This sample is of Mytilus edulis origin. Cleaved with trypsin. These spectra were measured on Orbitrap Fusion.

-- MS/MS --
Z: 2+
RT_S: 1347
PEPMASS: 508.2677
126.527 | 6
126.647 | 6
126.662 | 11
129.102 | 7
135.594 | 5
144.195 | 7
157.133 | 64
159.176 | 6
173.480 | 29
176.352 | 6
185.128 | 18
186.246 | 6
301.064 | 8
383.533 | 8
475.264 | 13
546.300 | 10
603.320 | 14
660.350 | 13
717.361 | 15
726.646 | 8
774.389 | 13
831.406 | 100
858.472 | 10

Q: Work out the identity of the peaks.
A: 475.264 y(5); 546.300 y(6); 603.320 y(7); 660.350 y(8); 717.361 y(9); 774.389 y(10); 831.406 y(11); 185.128 b(2); 157.133 a(2)

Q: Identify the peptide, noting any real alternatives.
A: ALGGGGGASAAAR
Estimated confidence: confident, 99%

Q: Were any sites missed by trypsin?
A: None present.